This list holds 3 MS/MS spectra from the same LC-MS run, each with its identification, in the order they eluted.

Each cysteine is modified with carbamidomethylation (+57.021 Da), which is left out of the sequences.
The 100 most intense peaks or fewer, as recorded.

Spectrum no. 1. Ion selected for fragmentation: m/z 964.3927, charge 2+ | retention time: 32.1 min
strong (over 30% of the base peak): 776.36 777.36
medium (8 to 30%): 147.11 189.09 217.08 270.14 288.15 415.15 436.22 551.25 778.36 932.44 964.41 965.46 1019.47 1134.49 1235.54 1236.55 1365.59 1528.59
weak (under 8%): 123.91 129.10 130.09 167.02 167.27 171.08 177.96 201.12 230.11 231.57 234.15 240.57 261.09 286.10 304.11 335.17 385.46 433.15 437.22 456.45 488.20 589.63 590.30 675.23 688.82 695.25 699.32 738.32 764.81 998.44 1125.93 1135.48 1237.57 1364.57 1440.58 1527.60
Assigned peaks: 147.11 y1 +K | 335.17 y3 +GM | 436.22 y4 +T | 551.25 y5 +N(deam) | 776.36 y7 +PQ | 932.44 y9 +GV | 1019.47 y10 +S | 1134.49 y11 +D | 1235.54 y12 +T | 1364.57 y13 +E | 217.08 b2 +SE | 304.11 b3 +S | 433.15 b4 +E | 129.10 y1-H2O | 130.09 y1-NH3 | 286.10 b3-H2O | 415.15 b4-H2O | 675.23 b6-H2O | 189.09 a2 | 261.09 internal EM | 777.36 y7 13C | 778.36 y7 13C2
Top candidate: SESEMETDSGVPQN(deam)TGMK, highly likely
Molecular formula: C75H122N20O35S2

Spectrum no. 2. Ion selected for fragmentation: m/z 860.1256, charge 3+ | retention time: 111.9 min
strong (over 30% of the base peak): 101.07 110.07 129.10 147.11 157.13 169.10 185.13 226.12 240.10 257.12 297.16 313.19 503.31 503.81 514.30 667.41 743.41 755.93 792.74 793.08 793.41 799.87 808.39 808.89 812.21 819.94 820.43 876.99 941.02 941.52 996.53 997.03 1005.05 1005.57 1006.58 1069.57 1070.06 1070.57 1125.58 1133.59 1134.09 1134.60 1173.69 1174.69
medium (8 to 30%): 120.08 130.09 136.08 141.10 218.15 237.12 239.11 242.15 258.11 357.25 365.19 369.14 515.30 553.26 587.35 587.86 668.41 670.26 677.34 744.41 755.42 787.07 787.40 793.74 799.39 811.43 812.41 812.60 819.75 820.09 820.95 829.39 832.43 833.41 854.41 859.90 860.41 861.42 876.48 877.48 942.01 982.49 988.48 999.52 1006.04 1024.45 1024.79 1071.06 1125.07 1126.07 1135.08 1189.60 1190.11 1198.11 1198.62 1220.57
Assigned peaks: 147.11 y1 +K | 218.15 y2 +A | 514.30 y5 +PAQ | 743.41 y8 +GTA | 999.52 y10 +QQ | 755.42 y14++ | 819.94 y15++ +E | 876.48 y16++ +I | 941.02 y17++ +E | 1005.05 y18++ +Q | 1069.57 y19++ +E | 1133.59 y20++ +Q | 185.13 b2 +AL | 313.19 b3 +Q | 677.34 b11++ | 129.10 y1-H2O | 130.09 y1-NH3 | 982.49 y10-NH3 | 811.43 y15-NH3++ | 996.53 y18-NH3++ | 1125.07 y20-NH3++ | 553.26 b5-NH3 | 157.13 a2 | 297.16 internal PAQ | 101.07 imm. Q | 515.30 y5 13C | 744.41 y8 13C | 755.93 y14++ 13C | 876.99 y16++ 13C | 877.48 y16++ 13C2 | 941.52 y17++ 13C | 997.03 y18-NH3++ 13C | 1134.09 y20++ 13C | 1134.60 y20++ 13C2
Top candidate: ALQQEQEIEQRLLQQGTAPAQAK, almost certain
Molecular formula: C109H184N34O38

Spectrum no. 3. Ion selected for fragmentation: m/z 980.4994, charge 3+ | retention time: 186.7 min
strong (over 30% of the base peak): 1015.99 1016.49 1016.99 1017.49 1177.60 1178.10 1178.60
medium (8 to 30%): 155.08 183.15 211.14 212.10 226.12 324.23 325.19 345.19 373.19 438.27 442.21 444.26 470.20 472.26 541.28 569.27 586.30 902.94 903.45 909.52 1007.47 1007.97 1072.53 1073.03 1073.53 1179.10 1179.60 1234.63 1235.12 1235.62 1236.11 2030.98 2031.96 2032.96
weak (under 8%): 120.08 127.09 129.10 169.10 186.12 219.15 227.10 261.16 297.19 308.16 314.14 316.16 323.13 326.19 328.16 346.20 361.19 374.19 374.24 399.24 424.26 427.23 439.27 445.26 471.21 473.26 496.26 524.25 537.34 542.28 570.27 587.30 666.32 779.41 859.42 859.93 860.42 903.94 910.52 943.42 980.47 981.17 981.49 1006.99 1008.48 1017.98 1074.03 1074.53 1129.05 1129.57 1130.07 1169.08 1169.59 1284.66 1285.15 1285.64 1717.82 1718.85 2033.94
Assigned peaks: 261.16 y2 +NK | 374.24 y3 +L | 1717.82 y14 | 859.42 y14++ | 902.94 y15++ +S | 2030.98 y17 +PE | 1015.99 y17++ | 1072.53 y18++ +I | 1129.05 y19++ +L | 1177.60 y20++ +P | 1234.63 y21++ +N | 155.08 b2 +GP | 226.12 b3 +A | 373.19 b4 +F | 472.26 b5 +V | 586.30 b6 +N | 909.52 b9 +PLI | 129.10 y1-H2O | 1006.99 y17-H2O++ | 1007.47 y17-NH3++ | 1169.08 y20-NH3++ | 569.27 b6-NH3 | 666.32 b7-NH3 | 779.41 b8-NH3 | 127.09 a2 | 345.19 a4 | 444.26 a5 | 169.10 internal PA | 183.15 internal PL-CO | 211.14 internal PL | 212.10 internal NP | 227.10 internal PE | 314.14 internal PES | 316.16 internal PAF | 324.23 internal PLI | 325.19 internal NPL | 361.19 internal FVN | 424.26 internal VNPL | 438.27 internal NPLI | 120.08 imm. F | 326.19 internal NPL 13C | 346.20 a4 13C | 374.19 b4 13C | 439.27 internal NPLI 13C | 445.26 a5 13C | 473.26 b5 13C | 570.27 b6-NH3 13C | 587.30 b6 13C | 859.93 y14++ 13C | 860.42 y14++ 13C2 | 903.45 y15++ 13C | 903.94 y15++ 13C2 | 1007.97 y17-NH3++ 13C | 1016.49 y17++ 13C | 1016.99 y17++ 13C2 | 1017.49 y17++ 13C3 | 1073.03 y18++ 13C | 1073.53 y18++ 13C2 | 1074.03 y18++ 13C3 | 1169.59 y20-NH3++ 13C | 1178.10 y20++ 13C | 1178.60 y20++ 13C2 | 1179.10 y20++ 13C3 | 1235.12 y21++ 13C | 1235.62 y21++ 13C2
Top candidate: GPAFVNPLIPESPEEEELFRQGELNK, almost certain
Molecular formula: C132H203N33O43

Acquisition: The sample was prepared from Homo sapiens. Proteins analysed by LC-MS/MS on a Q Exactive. Sample conditions: method: Q Exactive, LC-MS/MS. Protein digestion was performed with trypsin. MS/MS fragmentation: HCD.